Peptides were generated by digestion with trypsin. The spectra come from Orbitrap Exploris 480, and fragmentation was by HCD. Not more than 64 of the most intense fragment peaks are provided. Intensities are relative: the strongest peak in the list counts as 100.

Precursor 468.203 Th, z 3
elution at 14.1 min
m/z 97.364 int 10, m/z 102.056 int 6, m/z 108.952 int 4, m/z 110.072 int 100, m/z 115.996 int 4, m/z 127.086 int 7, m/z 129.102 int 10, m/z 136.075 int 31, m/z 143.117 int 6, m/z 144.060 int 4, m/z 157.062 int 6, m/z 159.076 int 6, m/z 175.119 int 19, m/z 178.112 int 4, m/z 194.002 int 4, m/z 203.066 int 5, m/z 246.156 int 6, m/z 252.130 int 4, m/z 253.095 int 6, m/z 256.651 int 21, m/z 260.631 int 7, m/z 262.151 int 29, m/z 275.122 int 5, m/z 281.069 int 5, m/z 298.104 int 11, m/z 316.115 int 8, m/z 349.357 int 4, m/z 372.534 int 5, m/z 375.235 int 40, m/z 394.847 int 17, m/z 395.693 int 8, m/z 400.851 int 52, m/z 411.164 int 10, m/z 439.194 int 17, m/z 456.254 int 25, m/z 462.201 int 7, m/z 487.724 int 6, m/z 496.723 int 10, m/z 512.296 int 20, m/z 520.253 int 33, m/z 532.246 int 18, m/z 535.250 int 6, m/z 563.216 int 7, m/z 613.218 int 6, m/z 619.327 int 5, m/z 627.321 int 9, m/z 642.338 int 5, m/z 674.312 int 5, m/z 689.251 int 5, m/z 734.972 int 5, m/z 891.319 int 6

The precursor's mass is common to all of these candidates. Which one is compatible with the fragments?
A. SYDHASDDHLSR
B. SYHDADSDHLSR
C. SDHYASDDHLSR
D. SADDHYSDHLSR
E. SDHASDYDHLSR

SDHASDYDHLSR, listed as E. Number of matched b and y ions: 7 for A, 8 for B, 9 for C, 9 for D and 13 for E.

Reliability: secure, 99%
Interpreted peaks: 110.072 = immonium H, 136.075 = immonium Y, 159.076 = int(AS), 175.119 = y1, 203.066 = b2, 253.095 = int(DH), 256.651 = y4²⁺, 262.151 = y2, 298.104 = b6-H2O²⁺, 375.235 = y3, 395.693 = y6²⁺, 400.851 = y10³⁺, 411.164 = b4, 439.194 = y11³⁺, 462.201 = parent-H2O³⁺, 487.724 = y8-H2O²⁺, 496.723 = y8²⁺, 512.296 = y4, 532.246 = y9²⁺, 613.218 = b6, 627.321 = y5, 891.319 = b8